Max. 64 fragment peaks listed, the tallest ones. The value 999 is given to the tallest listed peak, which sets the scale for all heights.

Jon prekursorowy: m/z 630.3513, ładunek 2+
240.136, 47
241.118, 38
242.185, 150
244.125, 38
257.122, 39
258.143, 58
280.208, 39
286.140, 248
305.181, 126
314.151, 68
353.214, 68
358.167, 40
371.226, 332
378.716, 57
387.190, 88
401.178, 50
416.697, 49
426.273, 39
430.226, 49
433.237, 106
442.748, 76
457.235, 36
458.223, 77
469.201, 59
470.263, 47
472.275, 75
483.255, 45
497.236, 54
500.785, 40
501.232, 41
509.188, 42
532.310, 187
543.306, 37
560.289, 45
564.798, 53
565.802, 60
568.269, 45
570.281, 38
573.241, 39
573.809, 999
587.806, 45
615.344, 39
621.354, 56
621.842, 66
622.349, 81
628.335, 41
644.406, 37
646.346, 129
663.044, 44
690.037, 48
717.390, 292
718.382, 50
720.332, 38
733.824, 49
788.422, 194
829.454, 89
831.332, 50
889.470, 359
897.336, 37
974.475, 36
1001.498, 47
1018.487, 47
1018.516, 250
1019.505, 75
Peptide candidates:
1. IKETAANVGASAK [secure]
Chemical formula: C53H94N16O19
Calculated monoisotopic mass: 1258.6881 Da
Precursor error: -0.1 ppm
From protein: LEA 4 protein (LOC101506718, E7BSD7)
Position in protein: 11-23
Neutral mass: 1258.688 Da
Cleavage: one end was not made by the enzyme
Order taken from the database: S11-K13
Labelled peaks: 305.18 y3 | 433.24 y5 | 532.31 y6 | 646.35 y7 | 717.39 y8 | 788.42 y9 | 889.47 y10 | 1018.52 y11 | 573.81 y12^2 | 242.19 b2 | 371.23 b3 | 472.28 b4 | 543.31 b5 | 442.75 b9^2 | 258.14 y6-NH3^2 | 628.34 y7-H2O | 1001.50 y11-NH3 | 564.80 y12-H2O^2 | 353.21 b3-H2O | 621.35 precursor-H2O^2 | 621.84 precursor-NH3^2 | 257.12 int(AAN) | 430.23 int(KETA) | 622.35 precursor-NH3^2 iso1

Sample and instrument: The mass spectrometer was timsTOF Pro.